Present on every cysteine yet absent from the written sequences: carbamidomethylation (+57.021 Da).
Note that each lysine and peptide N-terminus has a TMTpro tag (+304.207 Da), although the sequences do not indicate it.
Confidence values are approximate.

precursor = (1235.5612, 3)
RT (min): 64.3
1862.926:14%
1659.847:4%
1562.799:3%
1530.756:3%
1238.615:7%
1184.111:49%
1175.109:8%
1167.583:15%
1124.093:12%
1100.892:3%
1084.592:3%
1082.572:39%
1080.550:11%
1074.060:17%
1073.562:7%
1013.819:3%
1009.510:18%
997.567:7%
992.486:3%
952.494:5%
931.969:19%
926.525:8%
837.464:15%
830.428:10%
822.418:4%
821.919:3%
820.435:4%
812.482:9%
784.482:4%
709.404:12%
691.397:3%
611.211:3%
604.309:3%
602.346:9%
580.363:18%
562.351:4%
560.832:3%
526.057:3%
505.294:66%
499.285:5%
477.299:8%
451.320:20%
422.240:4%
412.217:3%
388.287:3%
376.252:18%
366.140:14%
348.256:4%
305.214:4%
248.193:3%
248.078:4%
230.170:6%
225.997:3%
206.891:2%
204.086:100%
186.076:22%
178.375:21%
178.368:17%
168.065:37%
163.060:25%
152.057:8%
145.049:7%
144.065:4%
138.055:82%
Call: AEPPLN[Glycan:HexNAc2Hex7]ASAGDQEEK, 0.90
PTMs: an N-glycan of composition HexNAc2Hex7 on N6
Elemental formula: C138[13C]14H248N22[15N]4O78
Theoretical neutral mass: 3703.6590 Da
Precursor mass error: +0.8 ppm
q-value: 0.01
Organism: Mus musculus
Neutral mass: 3703.662 Da
Residues the ladder does not order: P4-L5
Annotation:
1862.926:14% [none]
1659.847:4% [y13]
1562.799:3% [y12]
1530.756:3% [none]
1238.615:7% [y9]
1184.111:49% [Y1²⁺]
1175.109:8% [none]
1167.583:15% [y8]
1124.093:12% [none]
1100.892:3% [none]
1084.592:3% [b8]
1082.572:39% [Y0²⁺]
1080.550:11% [y7]
1074.060:17% [none]
1073.562:7% [none]
1013.819:3% [none]
1009.510:18% [y6]
997.567:7% [b7]
992.486:3% [y6-NH3]
952.494:5% [y5]
931.969:19% [none]
926.525:8% [b6]
837.464:15% [y4]
830.428:10% [y13²⁺]
822.418:4% [y13-NH3²⁺ isotope]
821.919:3% [y13-NH3²⁺]
820.435:4% [y4-NH3]
812.482:9% [b5]
784.482:4% [none]
709.404:12% [y3]
691.397:3% [y3-H2O]
611.211:3% [none]
604.309:3% [none]
602.346:9% [b3]
580.363:18% [y2]
562.351:4% [y2-H2O]
560.832:3% [none]
526.057:3% [none]
505.294:66% [b2]
499.285:5% [none]
477.299:8% [a2]
451.320:20% [y1]
422.240:4% [internal PPLN]
412.217:3% [none]
388.287:3% [none]
376.252:18% [b1]
366.140:14% [oxonium HexHexNAc]
348.256:4% [a1]
305.214:4% [intact tag]
248.193:3% [none]
248.078:4% [none]
230.170:6% [none]
225.997:3% [none]
206.891:2% [none]
204.086:100% [oxonium HexNAc]
186.076:22% [oxonium HexNAc-H2O]
178.375:21% [none]
178.368:17% [none]
168.065:37% [oxonium HexNAc-2H2O]
163.060:25% [none]
152.057:8% [none]
145.049:7% [none]
144.065:4% [oxonium HexNAc fragment]
138.055:82% [oxonium HexNAc fragment]

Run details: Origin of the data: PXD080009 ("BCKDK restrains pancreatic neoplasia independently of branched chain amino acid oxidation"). The sample was obtained from Mus musculus. Sample conditions: material: pancreas tissue; extract: phosphopeptide enrichment (Fe-NTA). enzyme=trypsin. Data were collected with HCD fragmentation on Orbitrap Fusion Lumos.